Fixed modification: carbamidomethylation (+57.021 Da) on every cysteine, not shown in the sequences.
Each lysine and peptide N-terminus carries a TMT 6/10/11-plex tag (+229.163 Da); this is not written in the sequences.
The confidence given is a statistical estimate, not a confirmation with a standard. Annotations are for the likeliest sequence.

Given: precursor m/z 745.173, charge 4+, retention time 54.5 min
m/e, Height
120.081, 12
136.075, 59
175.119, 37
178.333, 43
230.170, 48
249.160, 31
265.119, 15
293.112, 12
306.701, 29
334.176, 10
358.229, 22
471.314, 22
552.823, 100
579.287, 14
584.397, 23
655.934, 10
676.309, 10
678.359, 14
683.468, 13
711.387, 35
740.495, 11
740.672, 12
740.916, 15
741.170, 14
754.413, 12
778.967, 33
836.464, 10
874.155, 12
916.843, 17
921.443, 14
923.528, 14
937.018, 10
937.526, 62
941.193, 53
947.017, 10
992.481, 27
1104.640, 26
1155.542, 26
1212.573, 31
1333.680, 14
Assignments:
ion	m/z
y1 +R	175.12
y7	1104.64
y7^2	552.82
y10^2 +STE	711.39
y18^3	836.46
y19^3 +L	874.16
b1 +Q	358.23
b2 +L	471.31
b3 +I	584.40
b4 +V	683.47
b5 +G	740.50
b8^2 +VNK	655.93
b10^2 +MD	778.97
b13^2 +STE	937.53
prec-H2O^4	740.67
prec-NH3^4	740.92
imm. Y	136.08
whole tag	230.17
prec-NH3^4 isotope	741.17
Ranked matches:
* QLIVGVNKMDSTEPPYSQKR (90%)
Formula: C123[13C]12H224N31[15N]3O38S | Matched intensity: 57% | Bonds covered: 9 of 19 | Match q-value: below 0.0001 | Observed mass: 2976.663 Da

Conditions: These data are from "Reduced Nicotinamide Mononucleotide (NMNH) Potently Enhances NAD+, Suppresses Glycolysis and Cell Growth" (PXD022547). Sample species: Homo sapiens. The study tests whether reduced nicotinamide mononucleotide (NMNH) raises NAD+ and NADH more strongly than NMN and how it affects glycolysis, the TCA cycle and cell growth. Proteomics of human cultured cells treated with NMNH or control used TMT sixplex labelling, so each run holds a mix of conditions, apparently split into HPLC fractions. Sample details: material: cultured cells. Digest: trypsin. Instrument used: Orbitrap Fusion Lumos. Fragmentation used: HCD.